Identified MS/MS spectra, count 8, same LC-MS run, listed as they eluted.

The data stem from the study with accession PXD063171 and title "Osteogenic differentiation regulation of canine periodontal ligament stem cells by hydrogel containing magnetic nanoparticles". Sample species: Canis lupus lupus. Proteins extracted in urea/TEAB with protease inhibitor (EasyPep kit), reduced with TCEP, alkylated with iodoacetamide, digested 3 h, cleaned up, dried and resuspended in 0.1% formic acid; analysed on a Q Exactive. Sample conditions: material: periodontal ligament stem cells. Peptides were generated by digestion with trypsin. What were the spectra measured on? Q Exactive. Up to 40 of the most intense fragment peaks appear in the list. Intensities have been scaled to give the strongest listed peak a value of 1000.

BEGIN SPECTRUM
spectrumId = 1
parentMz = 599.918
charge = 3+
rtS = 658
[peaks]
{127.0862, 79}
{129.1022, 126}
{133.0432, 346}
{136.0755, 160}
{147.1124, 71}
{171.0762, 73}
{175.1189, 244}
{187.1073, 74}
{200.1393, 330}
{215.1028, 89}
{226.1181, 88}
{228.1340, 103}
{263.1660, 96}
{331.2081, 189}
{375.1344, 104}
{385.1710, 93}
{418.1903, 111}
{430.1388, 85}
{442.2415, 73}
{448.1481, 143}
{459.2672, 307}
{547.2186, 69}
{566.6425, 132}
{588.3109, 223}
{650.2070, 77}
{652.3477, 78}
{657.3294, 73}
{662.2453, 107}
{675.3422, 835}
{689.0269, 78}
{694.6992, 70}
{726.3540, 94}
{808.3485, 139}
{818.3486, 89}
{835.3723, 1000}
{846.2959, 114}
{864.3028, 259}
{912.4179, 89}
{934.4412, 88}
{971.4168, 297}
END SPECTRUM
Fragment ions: y(1)+ +R at 175.1189; y(3)+ +GV at 331.2081; y(4)+ +Q at 459.2672; y(5)+ +E at 588.3109; y(6)+ +S at 675.3422; y(7)+ +C[Carbamidomethyl] at 835.3723; y(7)++ at 418.1903; y(8)+ +V at 934.4412; b(2)+ +VD at 215.1028; b(3)+ +C[Carbamidomethyl] at 375.1344; b(5)+ +TA at 547.2186; b(6)+ +D at 662.2453; b(8)+ +SD at 864.3028; y(4)-NH3+ at 442.2415; y(6)-H2O+ at 657.3294; y(7)-NH3+ at 818.3486; b(8)-H2O+ at 846.2959; a(2)+ at 187.1073; int DC[Carbamidomethyl]TA at 448.1481; imm(C(cam)) at 133.0432
Possible identities:
- VDC[Carbamidomethyl]TADSDVC[Carbamidomethyl]SEQGVR - 99%
Chemical formula: C68H112N22O31S2 | Matched intensity: 66%

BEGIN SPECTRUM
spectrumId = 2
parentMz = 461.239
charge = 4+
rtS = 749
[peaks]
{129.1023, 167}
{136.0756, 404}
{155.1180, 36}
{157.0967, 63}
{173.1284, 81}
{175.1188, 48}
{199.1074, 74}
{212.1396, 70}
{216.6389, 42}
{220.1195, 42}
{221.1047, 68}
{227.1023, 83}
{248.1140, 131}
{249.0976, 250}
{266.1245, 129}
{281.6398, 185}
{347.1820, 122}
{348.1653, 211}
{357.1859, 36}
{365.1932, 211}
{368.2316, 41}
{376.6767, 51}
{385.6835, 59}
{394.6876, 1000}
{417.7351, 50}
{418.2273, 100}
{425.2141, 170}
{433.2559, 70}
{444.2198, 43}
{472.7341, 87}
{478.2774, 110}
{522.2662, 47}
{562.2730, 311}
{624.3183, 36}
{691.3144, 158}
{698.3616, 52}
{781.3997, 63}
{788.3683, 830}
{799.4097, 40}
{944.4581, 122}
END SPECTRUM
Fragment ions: y(1)+ +R at 175.1188; y(3)+ +SY at 425.2141; y(4)+ +H at 562.2730; y(4)++ at 281.6398; y(5)+ +E at 691.3144; y(6)+ +P at 788.3683; y(6)++ at 394.6876; y(7)++ +V at 444.2198; y(8)+ +G at 944.4581; y(8)++ at 472.7341; y(9)++ +V at 522.2662; b(2)+ +QH at 266.1245; b(3)+ +V at 365.1932; b(4)+ +I at 478.2774; b(6)+ +YG at 698.3616; b(7)+ +T at 799.4097; y(6)-H2O++ at 385.6835; b(2)-H2O+ at 248.1140; b(2)-NH3+ at 249.0976; b(3)-H2O+ at 347.1820; b(3)-NH3+ at 348.1653; b(5)-NH3+ at 624.3183; b(7)-H2O+ at 781.3997; int VG-CO at 129.1023; int VG at 157.0967; int PE-CO at 199.1074; int PE at 227.1023; imm(Y) at 136.0756
Possible identities:
- QHVIYGTVGVPEHSYR - 99%
Chemical formula: C83H124N24O24 | Matched intensity: 88%

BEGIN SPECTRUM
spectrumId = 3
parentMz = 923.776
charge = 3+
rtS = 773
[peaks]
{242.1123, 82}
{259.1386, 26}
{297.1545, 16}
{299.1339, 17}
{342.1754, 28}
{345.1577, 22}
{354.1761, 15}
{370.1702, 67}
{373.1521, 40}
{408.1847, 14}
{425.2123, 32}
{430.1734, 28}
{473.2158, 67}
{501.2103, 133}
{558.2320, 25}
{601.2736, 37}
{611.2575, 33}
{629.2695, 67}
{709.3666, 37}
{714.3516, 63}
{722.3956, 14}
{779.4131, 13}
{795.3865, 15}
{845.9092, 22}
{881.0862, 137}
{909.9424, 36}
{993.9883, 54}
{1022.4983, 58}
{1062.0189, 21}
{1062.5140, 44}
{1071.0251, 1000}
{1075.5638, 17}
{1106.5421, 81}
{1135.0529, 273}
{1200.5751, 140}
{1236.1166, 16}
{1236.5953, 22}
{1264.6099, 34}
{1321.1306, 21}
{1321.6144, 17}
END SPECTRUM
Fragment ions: y(8)+ at 722.3956; y(9)+ +G at 779.4131; y(13)+ at 1075.5638; y(16)++ +RGE at 709.3666; y(18)++ +GD at 795.3865; y(19)++ +T at 845.9092; y(21)++ +GA at 909.9424; y(23)++ +PA at 993.9883; y(24)++ +G at 1022.4983; y(25)++ +P at 1071.0251; y(26)++ +A at 1106.5421; y(27)++ +G at 1135.0529; y(28)++ +M at 1200.5751; y(30)++ +GA at 1264.6099; y(31)++ +P[Oxidation] at 1321.1306; y(31)+++ at 881.0862; b(3)+ +GAP[Oxidation] at 242.1123; b(4)+ +G at 299.1339; b(5)+ +A at 370.1702; b(6)+ +M at 501.2103; b(7)+ +G at 558.2320; b(8)+ +A at 629.2695; y(25)-H2O++ at 1062.0189; y(25)-NH3++ at 1062.5140; b(8)-H2O+ at 611.2575; a(5)+ at 342.1754; a(6)+ at 473.2158; a(8)+ at 601.2736; int PAGA at 297.1545; int P[Oxidation]GAM at 373.1521; int P[Oxidation]GAMG at 430.1734
Possible identities:
- GAP[Oxidation]GAMGAPGPAGATGDRGEAGPAGPAGPAGPR - 99%
Chemical formula: C114H181N39O40S | Matched intensity: 92%

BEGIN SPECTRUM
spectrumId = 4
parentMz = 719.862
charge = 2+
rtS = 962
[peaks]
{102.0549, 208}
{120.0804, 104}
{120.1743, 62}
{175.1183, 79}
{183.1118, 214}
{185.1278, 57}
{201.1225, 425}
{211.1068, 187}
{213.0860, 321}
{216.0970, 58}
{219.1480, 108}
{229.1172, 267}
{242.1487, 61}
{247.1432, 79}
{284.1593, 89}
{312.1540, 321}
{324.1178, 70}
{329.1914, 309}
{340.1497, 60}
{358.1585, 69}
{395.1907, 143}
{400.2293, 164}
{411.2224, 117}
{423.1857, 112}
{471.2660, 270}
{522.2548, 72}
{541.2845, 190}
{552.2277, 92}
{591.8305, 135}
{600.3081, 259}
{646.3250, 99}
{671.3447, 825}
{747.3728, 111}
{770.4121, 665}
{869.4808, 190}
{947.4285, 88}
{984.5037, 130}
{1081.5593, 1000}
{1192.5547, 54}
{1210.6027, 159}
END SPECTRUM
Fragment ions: y(1)+ +R at 175.1183; y(3)+ +PG at 329.1914; y(4)+ +A at 400.2293; y(5)+ +A at 471.2660; y(6)+ +E at 600.3081; y(7)+ +A at 671.3447; y(8)+ +V at 770.4121; y(9)+ +V at 869.4808; y(10)+ +D at 984.5037; y(11)+ +P at 1081.5593; y(11)++ at 541.2845; y(12)+ +E at 1210.6027; b(2)+ +EV at 229.1172; b(3)+ +E at 358.1585; b(2)-H2O+ at 211.1068; b(3)-H2O+ at 340.1497; b(5)-H2O+ at 552.2277; a(1)+ at 102.0549; a(2)+ at 201.1225; int PD at 213.0860; int PDV at 312.1540; int PDVV at 411.2224
Possible identities:
- EVEPDVVAEAAPGR - 99%
Chemical formula: C61H99N17O23 | Matched intensity: 79%

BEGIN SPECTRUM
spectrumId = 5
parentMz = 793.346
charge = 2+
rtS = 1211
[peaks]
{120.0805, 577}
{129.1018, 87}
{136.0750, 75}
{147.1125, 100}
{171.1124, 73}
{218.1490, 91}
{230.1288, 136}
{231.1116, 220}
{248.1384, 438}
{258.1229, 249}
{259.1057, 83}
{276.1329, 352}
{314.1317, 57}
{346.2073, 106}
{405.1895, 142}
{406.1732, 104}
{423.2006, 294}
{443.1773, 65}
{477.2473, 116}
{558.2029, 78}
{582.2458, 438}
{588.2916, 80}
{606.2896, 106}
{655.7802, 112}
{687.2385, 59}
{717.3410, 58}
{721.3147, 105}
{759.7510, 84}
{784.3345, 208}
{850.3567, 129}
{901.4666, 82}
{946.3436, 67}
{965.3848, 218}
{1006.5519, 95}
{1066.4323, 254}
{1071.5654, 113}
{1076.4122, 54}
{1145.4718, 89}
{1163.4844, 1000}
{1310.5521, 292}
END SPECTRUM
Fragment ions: y(1)+ +K at 147.1125; y(2)+ +A at 218.1490; y(4)+ +GA at 346.2073; y(5)+ +M at 477.2473; y(6)+ +E at 606.2896; y(7)+ +D at 721.3147; y(8)+ +E at 850.3567; y(9)+ +D at 965.3848; y(10)+ +T at 1066.4323; y(11)+ +P at 1163.4844; y(11)++ at 582.2458; y(12)+ +F at 1310.5521; y(12)++ at 655.7802; b(2)+ +QF at 276.1329; b(3)+ +F at 423.2006; y(1)-H2O+ at 129.1018; y(11)-H2O+ at 1145.4718; b(2)-H2O+ at 258.1229; b(2)-NH3+ at 259.1057; b(3)-H2O+ at 405.1895; b(3)-NH3+ at 406.1732; a(2)+ at 248.1384; p-H2O++ at 784.3345; int PTD at 314.1317; int PTDE at 443.1773; int PTDED at 558.2029; imm(F) at 120.0805
Possible identities:
- QFFPTDEDEMGAAK - 99%
Chemical formula: C69H100N16O25S | Matched intensity: 83%

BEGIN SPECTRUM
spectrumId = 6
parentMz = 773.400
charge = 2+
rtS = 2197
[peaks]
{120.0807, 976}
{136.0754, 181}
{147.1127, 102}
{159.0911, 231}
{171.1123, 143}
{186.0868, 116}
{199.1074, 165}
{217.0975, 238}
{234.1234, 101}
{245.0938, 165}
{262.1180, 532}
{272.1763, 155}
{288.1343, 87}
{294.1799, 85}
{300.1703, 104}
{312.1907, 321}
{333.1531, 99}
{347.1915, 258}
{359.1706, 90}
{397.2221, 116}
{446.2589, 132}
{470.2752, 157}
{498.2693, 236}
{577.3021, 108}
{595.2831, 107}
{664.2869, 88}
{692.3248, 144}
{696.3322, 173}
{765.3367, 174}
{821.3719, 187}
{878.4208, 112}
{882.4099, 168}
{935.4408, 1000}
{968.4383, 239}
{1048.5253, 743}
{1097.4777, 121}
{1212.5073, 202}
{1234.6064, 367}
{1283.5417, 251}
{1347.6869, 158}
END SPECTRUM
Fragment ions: y(6)+ at 664.2869; y(7)+ +T at 765.3367; y(8)+ +L at 878.4208; y(9)+ +G at 935.4408; y(10)+ +I at 1048.5253; y(11)+ +W at 1234.6064; y(12)+ +L at 1347.6869; b(2)+ +TP at 199.1074; b(3)+ +L at 312.1907; b(4)+ +W at 498.2693; b(3)-H2O+ at 294.1799; a(2)+ at 171.1123; a(4)+ at 470.2752; int LW-CO at 272.1763; int LW at 300.1703; int PLW at 397.2221; imm(W) at 159.0911
Possible identities:
- TPLWIGLTSEEGSR - 99%
Chemical formula: C68H108N18O23 | Matched intensity: 48%
Further peaks fit a co-eluting peptide: FNADEFEDMVAEK [z=2] - y(1)+ at 147.1127; b(2)+ at 262.1180; b(3)+ at 333.1531; y(3)+ at 347.1915; y(4)+ at 446.2589; y(5)+ at 577.3021; y(6)+ at 692.3248; y(7)+ at 821.3719; y(8)+ at 968.4383; y(9)+ at 1097.4777; y(10)+ at 1212.5073; y(11)+ at 1283.5417

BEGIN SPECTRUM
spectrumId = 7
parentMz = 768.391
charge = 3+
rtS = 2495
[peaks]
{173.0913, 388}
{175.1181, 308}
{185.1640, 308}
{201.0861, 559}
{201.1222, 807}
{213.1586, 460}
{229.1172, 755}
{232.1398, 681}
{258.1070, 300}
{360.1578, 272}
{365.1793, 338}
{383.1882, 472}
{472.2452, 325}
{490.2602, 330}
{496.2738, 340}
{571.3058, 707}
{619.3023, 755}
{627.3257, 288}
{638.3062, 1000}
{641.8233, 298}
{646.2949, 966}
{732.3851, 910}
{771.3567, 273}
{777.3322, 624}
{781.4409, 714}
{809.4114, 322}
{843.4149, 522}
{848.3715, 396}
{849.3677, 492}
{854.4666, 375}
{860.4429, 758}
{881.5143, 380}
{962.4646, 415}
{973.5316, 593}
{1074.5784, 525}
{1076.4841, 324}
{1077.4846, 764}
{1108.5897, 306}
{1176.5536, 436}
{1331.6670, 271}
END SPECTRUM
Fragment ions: y(4)+ at 490.2602; y(5)+ +E at 619.3023; y(6)+ +L at 732.3851; y(7)+ +Q at 860.4429; y(8)+ +L at 973.5316; y(9)+ +T at 1074.5784; y(11)+ +EQ at 1331.6670; b(2)+ +EA at 201.0861; y(4)-H2O+ at 472.2452; y(7)-NH3+ at 843.4149; b(4)-H2O+ at 383.1882; b(5)-H2O+ at 496.2738; a(2)+ at 173.0913
Possible identities:
- EALSLAQMQEQTLQLEQQSK - 90%
Chemical formula: C96H163N27O36S | Matched intensity: 34%
Further peaks fit a co-eluting peptide: EVMVDLAMPMADGR [z=2] - y(1)+ at 175.1181; b(2)+ at 229.1172; y(2)+ at 232.1398; b(3)+ at 360.1578; y(6)+ at 646.2949; y(7)+ at 777.3322; y(8)+ at 848.3715; y(10)+ at 1076.4841

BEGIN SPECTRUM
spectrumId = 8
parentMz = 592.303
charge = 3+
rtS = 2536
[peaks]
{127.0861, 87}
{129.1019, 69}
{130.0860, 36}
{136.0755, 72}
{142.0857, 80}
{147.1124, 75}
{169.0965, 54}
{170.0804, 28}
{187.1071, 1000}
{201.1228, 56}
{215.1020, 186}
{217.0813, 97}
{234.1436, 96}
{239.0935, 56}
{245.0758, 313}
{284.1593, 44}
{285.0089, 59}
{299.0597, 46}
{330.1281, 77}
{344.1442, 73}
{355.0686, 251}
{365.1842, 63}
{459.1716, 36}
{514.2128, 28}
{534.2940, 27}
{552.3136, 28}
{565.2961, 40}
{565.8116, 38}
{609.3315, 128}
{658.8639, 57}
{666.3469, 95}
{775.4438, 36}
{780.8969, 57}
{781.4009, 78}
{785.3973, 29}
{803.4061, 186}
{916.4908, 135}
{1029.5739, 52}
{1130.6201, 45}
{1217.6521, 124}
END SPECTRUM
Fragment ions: y(1)+ +K at 147.1124; y(2)+ +S at 234.1436; y(3)+ +M at 365.1842; y(5)+ +SI at 565.2961; y(6)+ +T at 666.3469; y(7)+ +H at 803.4061; y(8)+ +L at 916.4908; y(9)+ +L at 1029.5739; y(10)+ +T at 1130.6201; y(10)++ at 565.8116; y(11)+ +S at 1217.6521; y(11)++ at 609.3315; y(12)++ +V at 658.8639; y(14)++ +DE at 780.8969; b(2)+ +DV at 215.1020; b(3)+ +D at 330.1281; b(4)+ +E at 459.1716; y(1)-H2O+ at 129.1019; y(1)-NH3+ at 130.0860; y(7)-H2O+ at 785.3973; a(2)+ at 187.1071; int SI at 201.1228; int DE-CO at 217.0813; int DE at 245.0758; int VDE at 344.1442; y(14)++ isotope at 781.4009
Possible identities:
- DVDEVSTLLHTSIMSK - 99%
Chemical formula: C75H127N19O28S | Matched intensity: 78%